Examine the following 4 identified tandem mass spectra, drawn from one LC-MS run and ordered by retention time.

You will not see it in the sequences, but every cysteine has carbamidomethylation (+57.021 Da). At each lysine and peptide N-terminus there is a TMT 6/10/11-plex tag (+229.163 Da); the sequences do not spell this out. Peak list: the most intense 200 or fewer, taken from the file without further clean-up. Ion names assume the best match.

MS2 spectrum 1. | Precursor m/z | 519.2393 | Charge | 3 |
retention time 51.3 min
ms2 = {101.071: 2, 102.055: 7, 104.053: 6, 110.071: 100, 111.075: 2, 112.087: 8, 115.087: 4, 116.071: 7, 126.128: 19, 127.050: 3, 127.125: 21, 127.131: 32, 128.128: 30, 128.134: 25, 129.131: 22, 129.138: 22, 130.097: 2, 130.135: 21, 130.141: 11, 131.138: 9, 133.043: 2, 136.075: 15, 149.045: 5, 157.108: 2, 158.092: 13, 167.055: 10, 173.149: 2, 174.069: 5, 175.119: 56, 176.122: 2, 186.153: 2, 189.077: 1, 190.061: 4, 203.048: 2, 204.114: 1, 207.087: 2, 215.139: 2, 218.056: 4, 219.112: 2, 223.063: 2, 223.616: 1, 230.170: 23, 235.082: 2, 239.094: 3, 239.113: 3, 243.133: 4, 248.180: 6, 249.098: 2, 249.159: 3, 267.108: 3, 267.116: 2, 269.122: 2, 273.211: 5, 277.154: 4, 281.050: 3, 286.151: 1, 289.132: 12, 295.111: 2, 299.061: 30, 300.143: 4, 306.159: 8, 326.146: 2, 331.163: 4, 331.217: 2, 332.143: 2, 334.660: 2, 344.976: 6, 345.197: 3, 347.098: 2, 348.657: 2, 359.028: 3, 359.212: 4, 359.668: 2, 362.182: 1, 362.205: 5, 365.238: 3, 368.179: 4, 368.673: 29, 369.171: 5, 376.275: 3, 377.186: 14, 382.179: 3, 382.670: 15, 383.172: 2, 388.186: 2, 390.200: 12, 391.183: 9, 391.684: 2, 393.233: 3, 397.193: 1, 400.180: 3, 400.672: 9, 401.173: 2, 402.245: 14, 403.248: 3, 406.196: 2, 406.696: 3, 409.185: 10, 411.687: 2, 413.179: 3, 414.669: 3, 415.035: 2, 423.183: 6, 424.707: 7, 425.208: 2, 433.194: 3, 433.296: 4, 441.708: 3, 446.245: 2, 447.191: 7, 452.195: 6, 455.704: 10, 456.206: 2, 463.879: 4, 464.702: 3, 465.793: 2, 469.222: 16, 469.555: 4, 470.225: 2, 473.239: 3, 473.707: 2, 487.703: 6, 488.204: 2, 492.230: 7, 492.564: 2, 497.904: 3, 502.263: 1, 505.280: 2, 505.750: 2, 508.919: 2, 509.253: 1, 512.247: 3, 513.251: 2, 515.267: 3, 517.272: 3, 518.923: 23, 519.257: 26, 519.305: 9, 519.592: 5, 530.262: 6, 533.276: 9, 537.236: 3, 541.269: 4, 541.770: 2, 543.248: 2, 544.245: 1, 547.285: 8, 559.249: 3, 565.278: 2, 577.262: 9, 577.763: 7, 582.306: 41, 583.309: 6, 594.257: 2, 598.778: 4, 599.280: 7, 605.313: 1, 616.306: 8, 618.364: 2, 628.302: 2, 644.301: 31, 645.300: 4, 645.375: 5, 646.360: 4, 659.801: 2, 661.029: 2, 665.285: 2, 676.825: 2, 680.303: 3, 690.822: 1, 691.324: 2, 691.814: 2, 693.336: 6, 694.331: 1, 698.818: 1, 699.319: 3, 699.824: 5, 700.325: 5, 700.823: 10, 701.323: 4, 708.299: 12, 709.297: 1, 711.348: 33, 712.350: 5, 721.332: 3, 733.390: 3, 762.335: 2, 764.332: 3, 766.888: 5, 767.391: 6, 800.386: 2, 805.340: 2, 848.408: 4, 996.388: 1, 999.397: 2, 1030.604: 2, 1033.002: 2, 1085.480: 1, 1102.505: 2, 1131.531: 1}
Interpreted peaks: 175.12 (y1 +R); 306.16 (y2 +M); 469.22 (y3 +Y); 582.31 (y4 +L); 711.35 (y5 +E); 848.41 (y6 +H); 424.71 (y6 2+); 390.20 (b1 +C); 537.24 (b2 +M[+15.9949]); 594.26 (b3 +G); 708.30 (b4 +N); 423.18 (b5 2+ +H); 487.70 (b6 2+ +E); 157.11 (y1-H2O); 158.09 (y1-NH3); 289.13 (y2-NH3); 452.20 (y3-NH3); 565.28 (y4-NH3); 693.34 (y5-H2O); 1102.51 (y9-CH4SO); 473.24 (b2-CH4SO); 530.26 (b3-CH4SO); 644.30 (b4-CH4SO); 414.67 (b5-NH3 2+); 362.21 (a1); 680.30 (a4); 497.90 (prec-CH4SO 3+); 215.14 (int(EL-CO)); 239.11 (int(HE-CO)); 243.13 (int(EL)); 249.10 (int(HE-H2O)); 249.16 (int(LY-CO)); 267.11 (int(HE)); 267.12 (int(YM-CO)); 277.15 (int(LY)); 295.11 (int(YM)); 388.19 (int(ELY-H2O)); 406.20 (int(ELY)); 102.06 (imm E); 104.05 (imm M); 110.07 (imm H); 112.09 (imm R-NH3); 133.04 (imm C(cam)); 136.08 (imm Y); 230.17 (cleaved tag); 126.13 (reporter ion); 127.13 (reporter ion); 127.13 (reporter ion); 128.13 (reporter ion); 128.13 (reporter ion); 129.13 (reporter ion); 129.14 (reporter ion); 130.14 (reporter ion); 130.14 (reporter ion); 131.14 (reporter ion); 111.08 (imm H isotope); 176.12 (y1 isotope); 425.21 (y6 2+ isotope); 470.23 (y3 isotope); 488.20 (b6 2+ isotope); 583.31 (y4 isotope); 645.30 (b4-CH4SO isotope); 709.30 (b4 isotope); 712.35 (y5 isotope)
Candidate: CM[+15.9949]GNHELYMR
Estimated confidence: confident

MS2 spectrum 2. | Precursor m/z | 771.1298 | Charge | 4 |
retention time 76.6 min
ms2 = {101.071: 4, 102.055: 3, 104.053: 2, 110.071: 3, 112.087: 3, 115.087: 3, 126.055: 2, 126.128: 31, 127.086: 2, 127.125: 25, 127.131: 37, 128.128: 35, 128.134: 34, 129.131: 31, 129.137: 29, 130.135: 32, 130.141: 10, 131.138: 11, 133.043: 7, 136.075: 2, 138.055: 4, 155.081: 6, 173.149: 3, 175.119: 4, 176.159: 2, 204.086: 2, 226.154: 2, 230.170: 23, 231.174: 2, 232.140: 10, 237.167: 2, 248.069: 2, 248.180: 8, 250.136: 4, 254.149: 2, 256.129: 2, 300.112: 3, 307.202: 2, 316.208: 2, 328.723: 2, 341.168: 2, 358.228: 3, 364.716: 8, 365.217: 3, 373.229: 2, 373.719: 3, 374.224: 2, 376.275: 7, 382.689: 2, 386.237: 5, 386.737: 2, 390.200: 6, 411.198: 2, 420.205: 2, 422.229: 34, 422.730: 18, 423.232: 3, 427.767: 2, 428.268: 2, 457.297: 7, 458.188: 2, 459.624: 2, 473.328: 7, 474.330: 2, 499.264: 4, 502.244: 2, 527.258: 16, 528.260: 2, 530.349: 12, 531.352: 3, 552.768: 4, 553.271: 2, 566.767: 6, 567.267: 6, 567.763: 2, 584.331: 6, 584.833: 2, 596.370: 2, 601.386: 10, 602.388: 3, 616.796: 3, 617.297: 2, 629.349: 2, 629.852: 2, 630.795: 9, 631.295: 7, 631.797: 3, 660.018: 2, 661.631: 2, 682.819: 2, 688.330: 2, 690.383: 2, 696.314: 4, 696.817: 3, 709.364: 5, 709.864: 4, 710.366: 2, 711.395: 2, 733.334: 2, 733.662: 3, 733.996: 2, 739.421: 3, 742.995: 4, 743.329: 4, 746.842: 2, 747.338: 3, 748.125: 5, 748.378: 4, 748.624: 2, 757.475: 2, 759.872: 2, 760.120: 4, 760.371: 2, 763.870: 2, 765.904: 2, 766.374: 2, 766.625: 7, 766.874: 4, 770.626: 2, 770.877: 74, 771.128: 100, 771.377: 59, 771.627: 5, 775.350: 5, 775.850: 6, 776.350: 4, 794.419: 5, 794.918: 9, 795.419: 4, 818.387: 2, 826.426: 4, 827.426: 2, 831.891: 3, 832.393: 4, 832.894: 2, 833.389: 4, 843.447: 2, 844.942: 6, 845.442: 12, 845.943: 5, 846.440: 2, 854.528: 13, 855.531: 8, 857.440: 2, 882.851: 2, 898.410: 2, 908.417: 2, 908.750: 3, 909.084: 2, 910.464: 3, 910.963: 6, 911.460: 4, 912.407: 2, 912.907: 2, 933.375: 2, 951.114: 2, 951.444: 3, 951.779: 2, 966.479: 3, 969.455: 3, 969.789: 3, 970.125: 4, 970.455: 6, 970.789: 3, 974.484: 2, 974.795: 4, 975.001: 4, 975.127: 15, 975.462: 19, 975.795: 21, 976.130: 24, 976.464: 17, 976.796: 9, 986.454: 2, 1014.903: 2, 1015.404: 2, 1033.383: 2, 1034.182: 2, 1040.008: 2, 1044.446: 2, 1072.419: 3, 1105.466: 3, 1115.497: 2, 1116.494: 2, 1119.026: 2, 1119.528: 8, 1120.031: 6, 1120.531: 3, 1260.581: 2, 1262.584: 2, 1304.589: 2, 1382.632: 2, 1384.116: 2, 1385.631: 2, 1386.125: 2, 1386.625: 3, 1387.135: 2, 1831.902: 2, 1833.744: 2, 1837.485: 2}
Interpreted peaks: 376.28 (y1 +K); 473.33 (y2 +P); 237.17 (y2 2+); 530.35 (y3 +G); 601.39 (y4 +A); 757.48 (y6 +GV); 854.53 (y7 +P); 427.77 (y7 2+); 629.35 (y10 2+ +SCR); 709.36 (y11 2+ +C); 765.90 (y12 2+ +L); 794.42 (y13 2+ +G); 844.94 (y14 2+ +T); 910.46 (y15 2+ +M); 974.48 (y16 2+ +Q); 1119.03 (y18 2+ +CE); 358.23 (b2 +GA); 457.30 (b3 +V); 307.20 (b4 2+ +R); 364.72 (b5 2+ +D); 843.45 (b6 +D); 422.23 (b6 2+); 502.24 (b7 2+ +C); 566.77 (b8 2+ +E); 1260.58 (b9 +Q); 630.80 (b9 2+); 696.31 (b10 2+ +M); 746.84 (b11 2+ +T); 775.35 (b12 2+ +G); 831.89 (b13 2+ +L); 596.37 (b4-NH3); 711.40 (b5-NH3); 826.43 (b6-NH3); 986.45 (b7-NH3); 1115.50 (b8-NH3); 766.37 (prec-NH3 4+); 770.63 (prec 4+); 254.15 (int(PGV)); 101.07 (imm Q); 102.06 (imm E); 104.05 (imm M); 112.09 (imm R-NH3); 133.04 (imm C(cam)); 230.17 (cleaved tag); 126.13 (reporter ion); 127.13 (reporter ion); 127.13 (reporter ion); 128.13 (reporter ion); 128.13 (reporter ion); 129.13 (reporter ion); 129.14 (reporter ion); 130.14 (reporter ion); 130.14 (reporter ion); 131.14 (reporter ion); 231.17 (cleaved tag isotope); 365.22 (b5 2+ isotope); 422.73 (b6 2+ isotope); 423.23 (b6 2+ 2nd isotope); 428.27 (y7 2+ isotope); 474.33 (y2 isotope); 531.35 (y3 isotope); 567.27 (b8 2+ isotope); 602.39 (y4 isotope); 629.85 (y10 2+ isotope); 631.30 (b9 2+ isotope); 631.80 (b9 2+ 2nd isotope); 696.82 (b10 2+ isotope); 709.86 (y11 2+ isotope); 710.37 (y11 2+ 2nd isotope); 747.34 (b11 2+ isotope); 766.63 (prec-NH3 4+ isotope); 766.87 (prec-NH3 4+ 2nd isotope); 770.88 (prec 4+ isotope); 771.13 (prec 4+ 2nd isotope); 771.38 (prec 4+ 3rd isotope); 775.85 (b12 2+ isotope); 776.35 (b12 2+ 2nd isotope); 794.92 (y13 2+ isotope); 795.42 (y13 2+ 2nd isotope); 827.43 (b6-NH3 isotope); 832.39 (b13 2+ isotope); 832.89 (b13 2+ 2nd isotope); 833.39 (b13 2+ 3rd isotope); 845.44 (y14 2+ isotope); 845.94 (y14 2+ 2nd isotope); 846.44 (y14 2+ 3rd isotope); 855.53 (y7 isotope); 910.96 (y15 2+ isotope); 911.46 (y15 2+ 2nd isotope); 1116.49 (b8-NH3 isotope); 1119.53 (y18 2+ isotope); 1120.03 (y18 2+ 2nd isotope); 1120.53 (y18 2+ 3rd isotope)
Candidate: GAVRDDCEQMTGLCSCRPGVAGPK picked at isotope +2
Estimated confidence: confident

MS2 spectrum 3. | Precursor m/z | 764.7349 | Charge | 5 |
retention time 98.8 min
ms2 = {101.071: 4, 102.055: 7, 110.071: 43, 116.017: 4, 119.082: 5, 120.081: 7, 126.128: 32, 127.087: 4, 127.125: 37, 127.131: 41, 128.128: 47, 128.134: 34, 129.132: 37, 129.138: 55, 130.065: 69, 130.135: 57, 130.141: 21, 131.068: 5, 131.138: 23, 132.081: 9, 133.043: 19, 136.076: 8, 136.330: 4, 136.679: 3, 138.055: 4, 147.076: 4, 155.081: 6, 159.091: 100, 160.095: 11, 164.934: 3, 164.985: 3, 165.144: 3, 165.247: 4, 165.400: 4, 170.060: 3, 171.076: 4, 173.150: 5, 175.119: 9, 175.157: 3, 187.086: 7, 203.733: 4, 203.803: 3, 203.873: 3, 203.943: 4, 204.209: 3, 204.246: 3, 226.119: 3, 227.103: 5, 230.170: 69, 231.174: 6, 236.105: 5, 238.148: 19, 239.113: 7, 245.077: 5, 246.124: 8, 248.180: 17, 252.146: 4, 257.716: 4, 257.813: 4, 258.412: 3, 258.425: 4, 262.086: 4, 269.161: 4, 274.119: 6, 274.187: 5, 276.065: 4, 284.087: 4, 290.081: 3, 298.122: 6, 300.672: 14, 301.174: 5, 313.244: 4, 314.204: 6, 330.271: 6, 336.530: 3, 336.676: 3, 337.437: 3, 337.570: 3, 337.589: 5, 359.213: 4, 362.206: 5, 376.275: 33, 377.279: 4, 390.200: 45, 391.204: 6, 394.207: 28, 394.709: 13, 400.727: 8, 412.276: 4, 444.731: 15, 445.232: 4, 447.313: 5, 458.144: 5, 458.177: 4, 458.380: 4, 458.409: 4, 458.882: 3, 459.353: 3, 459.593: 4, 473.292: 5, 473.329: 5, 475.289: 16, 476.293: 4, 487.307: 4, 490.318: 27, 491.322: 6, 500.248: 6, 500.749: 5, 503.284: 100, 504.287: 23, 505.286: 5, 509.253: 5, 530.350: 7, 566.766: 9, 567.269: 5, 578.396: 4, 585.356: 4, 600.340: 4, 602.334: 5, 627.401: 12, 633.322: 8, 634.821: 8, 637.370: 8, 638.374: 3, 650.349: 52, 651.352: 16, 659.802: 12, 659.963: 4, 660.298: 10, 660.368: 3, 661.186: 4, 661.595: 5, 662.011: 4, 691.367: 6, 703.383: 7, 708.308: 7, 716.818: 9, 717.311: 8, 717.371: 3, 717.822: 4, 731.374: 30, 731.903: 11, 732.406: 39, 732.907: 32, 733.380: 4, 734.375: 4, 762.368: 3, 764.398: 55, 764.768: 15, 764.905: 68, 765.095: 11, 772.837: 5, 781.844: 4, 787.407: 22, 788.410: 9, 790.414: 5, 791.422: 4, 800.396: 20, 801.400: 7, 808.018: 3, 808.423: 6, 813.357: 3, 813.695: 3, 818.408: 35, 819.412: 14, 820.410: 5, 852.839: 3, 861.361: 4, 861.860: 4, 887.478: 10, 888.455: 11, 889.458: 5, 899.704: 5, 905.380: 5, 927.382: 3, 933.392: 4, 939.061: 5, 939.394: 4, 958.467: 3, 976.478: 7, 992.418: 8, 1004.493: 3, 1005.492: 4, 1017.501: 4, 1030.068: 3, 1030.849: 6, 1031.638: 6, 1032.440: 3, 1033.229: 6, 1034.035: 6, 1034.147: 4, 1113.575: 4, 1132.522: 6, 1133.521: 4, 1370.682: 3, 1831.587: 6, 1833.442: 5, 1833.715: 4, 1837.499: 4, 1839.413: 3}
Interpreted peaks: 376.28 (y1 +K); 490.32 (y2 +N); 650.35 (y3 +C); 787.41 (y4 +H); 394.21 (y4 2+); 888.46 (y5 +T); 444.73 (y5 2+); 1017.50 (y6 +E); 509.25 (y6 2+); 1132.52 (y7 +D); 566.77 (y7 2+); 659.80 (y9 2+ +GE); 716.82 (y10 2+ +N); 861.36 (y12 2+ +CE); 813.36 (y16 3+); 390.20 (b1 +C); 503.28 (b2 +I); 600.34 (b3 +P); 731.37 (b4 +M); 818.41 (b5 +S); 1004.49 (b6 +W); 473.29 (y2-NH3); 633.32 (y3-NH3); 500.25 (y6-H2O 2+); 708.31 (y10-NH3 2+); 852.84 (y12-NH3 2+); 800.40 (b5-H2O); 362.21 (a1); 475.29 (a2); 703.38 (a4); 790.41 (a5); 239.11 (int(TH)); 245.08 (int(ED)); 246.12 (int(SW-CO)); 262.09 (int(TC)); 274.12 (int(SW)); 276.07 (int(CD)); 290.08 (int(CE)); 487.31 (int(KE)); 602.33 (int(DKE)); 734.38 (int(TCDK)); 762.37 (int(CDKE)); 102.06 (imm E); 110.07 (imm H); 133.04 (imm C(cam)); 159.09 (imm W); 230.17 (cleaved tag); 126.13 (reporter ion); 127.13 (reporter ion); 127.13 (reporter ion); 128.13 (reporter ion); 128.13 (reporter ion); 129.13 (reporter ion); 129.14 (reporter ion); 130.14 (reporter ion); 130.14 (reporter ion); 131.14 (reporter ion); 160.10 (imm W isotope); 231.17 (cleaved tag isotope); 377.28 (y1 isotope); 391.20 (b1 isotope); 394.71 (y4 2+ isotope); 445.23 (y5 2+ isotope); 476.29 (a2 isotope); 491.32 (y2 isotope); 500.75 (y6-H2O 2+ isotope); 504.29 (b2 isotope); 505.29 (b2 2nd isotope); 567.27 (y7 2+ isotope); 651.35 (y3 isotope); 660.30 (y9 2+ isotope); 788.41 (y4 isotope); 791.42 (a5 isotope); 801.40 (b5-H2O isotope); 813.70 (y16 3+ isotope); 819.41 (b5 isotope); 820.41 (b5 2nd isotope); 861.86 (y12 2+ isotope); 889.46 (y5 isotope); 1005.49 (b6 isotope); 1133.52 (y7 isotope)
Candidate: CIPMSWTCDKEDDCENGEDETHCNK picked at isotope +2
Estimated confidence: probable

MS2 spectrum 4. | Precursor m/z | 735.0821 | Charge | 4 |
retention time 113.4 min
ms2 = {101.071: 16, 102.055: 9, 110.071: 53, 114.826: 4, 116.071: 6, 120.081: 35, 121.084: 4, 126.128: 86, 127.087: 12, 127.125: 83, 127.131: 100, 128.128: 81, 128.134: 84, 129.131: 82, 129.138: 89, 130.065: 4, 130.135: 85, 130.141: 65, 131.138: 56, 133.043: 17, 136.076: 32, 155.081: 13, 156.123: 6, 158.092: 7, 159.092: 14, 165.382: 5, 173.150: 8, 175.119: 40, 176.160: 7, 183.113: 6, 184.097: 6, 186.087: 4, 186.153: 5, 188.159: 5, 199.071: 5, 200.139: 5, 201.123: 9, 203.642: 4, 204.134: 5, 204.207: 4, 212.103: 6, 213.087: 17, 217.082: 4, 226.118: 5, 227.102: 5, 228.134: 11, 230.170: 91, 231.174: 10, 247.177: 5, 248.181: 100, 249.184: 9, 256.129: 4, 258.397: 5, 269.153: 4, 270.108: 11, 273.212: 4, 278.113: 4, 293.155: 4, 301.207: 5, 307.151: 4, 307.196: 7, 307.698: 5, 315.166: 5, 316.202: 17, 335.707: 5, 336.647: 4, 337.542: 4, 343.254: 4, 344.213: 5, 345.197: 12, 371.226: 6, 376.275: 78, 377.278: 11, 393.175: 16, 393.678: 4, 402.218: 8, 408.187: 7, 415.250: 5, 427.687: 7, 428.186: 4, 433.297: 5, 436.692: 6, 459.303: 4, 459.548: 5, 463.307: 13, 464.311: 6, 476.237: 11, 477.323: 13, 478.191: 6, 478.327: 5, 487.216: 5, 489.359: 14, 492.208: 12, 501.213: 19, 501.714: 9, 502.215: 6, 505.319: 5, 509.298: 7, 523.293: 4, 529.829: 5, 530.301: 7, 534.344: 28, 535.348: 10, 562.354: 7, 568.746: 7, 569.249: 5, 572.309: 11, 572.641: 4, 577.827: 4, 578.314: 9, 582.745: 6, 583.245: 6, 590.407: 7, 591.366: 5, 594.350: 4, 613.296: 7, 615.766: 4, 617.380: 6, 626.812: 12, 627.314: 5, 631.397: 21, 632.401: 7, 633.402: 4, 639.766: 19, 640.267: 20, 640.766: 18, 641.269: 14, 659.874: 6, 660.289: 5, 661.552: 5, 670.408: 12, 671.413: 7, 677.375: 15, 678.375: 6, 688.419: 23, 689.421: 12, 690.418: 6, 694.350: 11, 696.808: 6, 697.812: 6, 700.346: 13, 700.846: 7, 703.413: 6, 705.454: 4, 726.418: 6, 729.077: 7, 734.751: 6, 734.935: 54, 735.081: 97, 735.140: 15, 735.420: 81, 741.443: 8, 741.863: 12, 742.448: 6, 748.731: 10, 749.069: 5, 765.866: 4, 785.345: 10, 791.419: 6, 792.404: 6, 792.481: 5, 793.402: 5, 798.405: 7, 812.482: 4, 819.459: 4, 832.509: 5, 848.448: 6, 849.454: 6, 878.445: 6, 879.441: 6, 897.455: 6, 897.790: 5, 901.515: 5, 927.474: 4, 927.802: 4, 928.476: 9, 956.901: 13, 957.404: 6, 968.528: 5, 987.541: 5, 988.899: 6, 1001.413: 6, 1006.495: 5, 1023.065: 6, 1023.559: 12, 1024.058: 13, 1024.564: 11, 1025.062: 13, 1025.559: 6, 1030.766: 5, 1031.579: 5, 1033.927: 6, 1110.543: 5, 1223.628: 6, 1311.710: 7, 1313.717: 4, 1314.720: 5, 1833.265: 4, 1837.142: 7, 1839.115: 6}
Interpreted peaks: 376.28 (y1 +K); 477.32 (y2 +T); 534.34 (y3 +G); 631.40 (y4 +P); 316.20 (y4 2+); 688.42 (y5 +G); 848.45 (y6 +C); 626.81 (y10 2+); 700.35 (y11 2+ +F); 345.20 (b1 +D); 476.24 (b2 +M); 613.30 (b3 +H); 307.15 (b3 2+); 785.35 (b5 +GD); 393.18 (b5 2+); 436.69 (b6 2+ +S); 1001.41 (b7 +E); 501.21 (b7 2+); 582.75 (b8 2+ +Y); 639.77 (b9 2+ +N); 988.90 (b15 2+); 307.20 (y4-H2O 2+); 670.41 (y5-H2O); 335.71 (y5-H2O 2+); 427.69 (b6-H2O 2+); 492.21 (b7-H2O 2+); 735.08 (prec 4+); 212.10 (int(GPG)); 256.13 (int(PGT)); 102.06 (imm E); 110.07 (imm H); 120.08 (imm F); 133.04 (imm C(cam)); 136.08 (imm Y); 230.17 (cleaved tag); 126.13 (reporter ion); 127.13 (reporter ion); 127.13 (reporter ion); 128.13 (reporter ion); 128.13 (reporter ion); 129.13 (reporter ion); 129.14 (reporter ion); 130.14 (reporter ion); 130.14 (reporter ion); 131.14 (reporter ion); 121.08 (imm F isotope); 231.17 (cleaved tag isotope); 307.70 (y4-H2O 2+ isotope); 377.28 (y1 isotope); 393.68 (b5 2+ isotope); 428.19 (b6-H2O 2+ isotope); 478.33 (y2 isotope); 501.71 (b7 2+ isotope); 502.22 (b7 2+ 2nd isotope); 535.35 (y3 isotope); 583.25 (b8 2+ isotope); 627.31 (y10 2+ isotope); 632.40 (y4 isotope); 633.40 (y4 2nd isotope); 640.27 (b9 2+ isotope); 640.77 (b9 2+ 2nd isotope); 641.27 (b9 2+ 3rd isotope); 671.41 (y5-H2O isotope); 689.42 (y5 isotope); 690.42 (y5 2nd isotope); 700.85 (y11 2+ isotope); 849.45 (y6 isotope)
Candidate: DMHGDSEYNIM[+15.9949]FGPDICGPGTK with a sodium ion in place of a proton (+21.982 Da); the site is not settled
Estimated confidence: probable

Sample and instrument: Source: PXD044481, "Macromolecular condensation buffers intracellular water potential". The biological material was derived from Mus musculus. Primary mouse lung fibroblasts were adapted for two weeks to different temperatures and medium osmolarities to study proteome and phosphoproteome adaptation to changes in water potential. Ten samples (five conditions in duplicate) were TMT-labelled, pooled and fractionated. Recorded for this sample: material: primary lung fibroblasts; tmt channels: control, hypoosmotic, hyperosmotic, low temperature, high temperature (duplicates) mixed in one run. Proteins were cut into peptides with trypsin. Peptides were fragmented with HCD and the spectra were recorded on Q Exactive.